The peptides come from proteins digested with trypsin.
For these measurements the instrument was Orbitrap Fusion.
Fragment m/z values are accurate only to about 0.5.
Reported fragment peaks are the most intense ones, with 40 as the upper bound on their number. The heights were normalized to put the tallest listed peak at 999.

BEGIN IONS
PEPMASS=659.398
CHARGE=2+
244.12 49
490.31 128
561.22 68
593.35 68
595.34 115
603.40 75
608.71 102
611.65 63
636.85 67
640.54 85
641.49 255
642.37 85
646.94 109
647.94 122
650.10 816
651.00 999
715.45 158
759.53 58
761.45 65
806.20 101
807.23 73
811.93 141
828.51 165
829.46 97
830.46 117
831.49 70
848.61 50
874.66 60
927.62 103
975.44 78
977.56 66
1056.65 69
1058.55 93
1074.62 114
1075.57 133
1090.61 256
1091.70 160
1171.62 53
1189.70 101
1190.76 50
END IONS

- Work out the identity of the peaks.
  244.12 y2
593.35 y5
848.61 y8
977.56 y9
1090.61 y10
1189.70 y11
975.44 b9
1074.62 b10
759.53 y7-H2O
830.46 y8-H2O
1056.65 b10-H2O
595.34 b6-NH3 or y11++
650.10 prec-H2O++
1091.70 y10 isotope
1190.76 y11 isotope

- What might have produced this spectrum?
  QVLEAALLHVPK, probability 99%

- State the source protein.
  Ubiquinone biosynthesis protein (KP509_02G031200, A0A8T2V816), residues 106 to 117.

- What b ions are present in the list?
  b9 and b10.